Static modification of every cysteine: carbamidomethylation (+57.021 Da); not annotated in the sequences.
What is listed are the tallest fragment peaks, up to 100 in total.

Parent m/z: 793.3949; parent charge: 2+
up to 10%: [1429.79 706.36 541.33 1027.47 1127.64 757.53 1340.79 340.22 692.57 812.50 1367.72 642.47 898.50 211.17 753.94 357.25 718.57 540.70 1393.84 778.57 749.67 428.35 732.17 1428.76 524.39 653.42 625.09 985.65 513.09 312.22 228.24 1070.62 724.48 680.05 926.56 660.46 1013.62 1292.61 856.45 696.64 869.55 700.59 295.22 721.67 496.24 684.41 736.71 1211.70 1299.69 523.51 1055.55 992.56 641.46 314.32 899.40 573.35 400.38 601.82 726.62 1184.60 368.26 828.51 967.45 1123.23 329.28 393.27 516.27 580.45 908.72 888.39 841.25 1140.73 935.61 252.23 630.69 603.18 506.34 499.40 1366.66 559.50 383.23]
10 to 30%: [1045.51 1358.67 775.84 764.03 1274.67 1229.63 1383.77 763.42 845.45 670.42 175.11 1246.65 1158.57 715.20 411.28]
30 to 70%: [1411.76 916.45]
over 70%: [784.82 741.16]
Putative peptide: AREAIEAAGGSGGFHR
Match probability: 99%
Chemical formula: C66H104N24O22
Error: -0.3 ppm
Order taken from the database: A1-R2
Fragment ions:
175.11 y1
211.17 b2-NH3
228.24 b2
295.22 y2-NH3
312.22 y2
340.22 b3-NH3
357.25 b3
411.28 b4-NH3
428.35 b4
516.27 y4
524.39 b5-NH3
541.33 b5
573.35 y5
653.42 b6-NH3
660.46 y6
670.42 b6
680.05 y14^2
706.36 b15^2
724.48 b7-NH3
784.82 precursor-H2O^2
812.50 b8
845.45 y9
869.55 b9
916.45 y10
926.56 b10
1013.62 b11
1027.47 y11-H2O
1045.51 y11
1070.62 b12
1127.64 b13
1158.57 y12
1229.63 y13
1246.65 a14
1274.67 b14
1340.79 y14-H2O
1358.67 y14
1383.77 a15
1411.76 b15

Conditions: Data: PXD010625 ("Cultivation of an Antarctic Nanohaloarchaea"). Conditions of this sample: run type: fraction series; organism: Candidatus Nanohaloarchaeum antarcticus with Halorubrum lacusprofundi (enrichment co-culture); material: cells (whole cell protein extract); extract: SDS-PAGE gel slice, in-gel trypsin digest; fraction: gel slice below 52 kDa. The digesting enzyme was trypsin. The peptides were measured on Orbitrap Fusion Lumos. Fragment tolerance: 0.5 m/z.